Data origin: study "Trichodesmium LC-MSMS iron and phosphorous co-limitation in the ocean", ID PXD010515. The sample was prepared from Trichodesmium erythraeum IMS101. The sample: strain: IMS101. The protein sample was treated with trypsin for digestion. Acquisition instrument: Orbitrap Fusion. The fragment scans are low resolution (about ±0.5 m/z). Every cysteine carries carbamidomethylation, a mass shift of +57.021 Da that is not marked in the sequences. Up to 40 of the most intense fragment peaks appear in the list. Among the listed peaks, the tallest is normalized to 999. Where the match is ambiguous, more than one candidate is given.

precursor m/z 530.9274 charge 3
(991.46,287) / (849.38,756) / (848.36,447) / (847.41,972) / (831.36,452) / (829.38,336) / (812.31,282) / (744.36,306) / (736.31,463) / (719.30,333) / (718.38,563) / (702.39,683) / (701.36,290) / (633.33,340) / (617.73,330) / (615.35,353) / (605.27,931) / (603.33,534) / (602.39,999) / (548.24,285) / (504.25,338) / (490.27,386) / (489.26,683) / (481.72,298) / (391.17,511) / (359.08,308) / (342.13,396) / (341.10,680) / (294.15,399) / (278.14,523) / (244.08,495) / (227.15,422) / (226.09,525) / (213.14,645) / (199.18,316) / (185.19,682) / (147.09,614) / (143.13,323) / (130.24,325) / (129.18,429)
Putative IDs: {"ENIDKDDQELLMK": "99%"}
Modifications: none; Mass error: -0.2 ppm; Matched intensity: 22%; Bonds covered: 8 of 12; Taxon: Trichodesmium erythraeum; Neutral mass: 1589.760 Da; Residues whose order the peaks leave open: E1-N2, D4-K5, D6-Q8
Peak assignments:
(991.46,287) y8+ / (849.38,756) ? / (848.36,447) ? / (847.41,972) ? / (831.36,452) ? / (829.38,336) ? / (812.31,282) b7-H2O+ / (744.36,306) ? / (736.31,463) ? / (719.30,333) ? / (718.38,563) ? / (702.39,683) ? / (701.36,290) ? / (633.33,340) y5+ / (617.73,330) y10++ / (615.35,353) ? / (605.27,931) ? / (603.33,534) ? / (602.39,999) ? / (548.24,285) ? / (504.25,338) y4+ / (490.27,386) ? / (489.26,683) ? / (481.72,298) ? / (391.17,511) y3+ / (359.08,308) ? / (342.13,396) ? / (341.10,680) ? / (294.15,399) ? / (278.14,523) y2+ / (244.08,495) b2+ / (227.15,422) ? / (226.09,525) ? / (213.14,645) ? / (199.18,316) ? / (185.19,682) ? / (147.09,614) y1+ / (143.13,323) ? / (130.24,325) ? / (129.18,429) y1-H2O+